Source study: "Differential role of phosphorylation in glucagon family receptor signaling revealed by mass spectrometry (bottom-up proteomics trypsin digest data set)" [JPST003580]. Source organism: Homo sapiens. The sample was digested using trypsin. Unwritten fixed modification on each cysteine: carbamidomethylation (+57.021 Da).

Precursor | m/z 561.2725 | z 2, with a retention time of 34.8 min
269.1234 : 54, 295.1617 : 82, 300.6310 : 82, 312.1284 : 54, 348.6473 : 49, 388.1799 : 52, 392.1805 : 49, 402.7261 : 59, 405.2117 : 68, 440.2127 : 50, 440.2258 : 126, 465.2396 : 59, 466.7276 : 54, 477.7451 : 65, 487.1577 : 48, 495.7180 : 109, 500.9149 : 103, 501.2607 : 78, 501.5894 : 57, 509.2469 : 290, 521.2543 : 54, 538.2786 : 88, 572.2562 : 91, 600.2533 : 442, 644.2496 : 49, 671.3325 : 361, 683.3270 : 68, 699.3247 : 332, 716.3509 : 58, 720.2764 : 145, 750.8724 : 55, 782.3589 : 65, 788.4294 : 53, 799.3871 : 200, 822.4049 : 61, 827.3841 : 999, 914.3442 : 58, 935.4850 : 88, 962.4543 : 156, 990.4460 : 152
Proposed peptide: RGPECVQYL
Est. probability: 0.98
Modifications: only the fixed ones
Formula: C48H76N14O15S
Precursor mass error: -2.7 ppm
Share of listed intensity explained: 62%
Cleavages seen: 5 of 8
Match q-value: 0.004
Protein's organism: Homo sapiens
Neutral mass: 1120.530 Da
Fragment annotation:
- 295.16: y2
- 300.63: b5^2
- 405.21: y3-H2O
- 440.23: b4
- 495.72: b8^2
- 572.26: a5
- 600.25: b5
- 671.33: a6
- 699.32: b6
- 799.39: a7
- 827.38: b7
- 962.45: a8
- 990.45: b8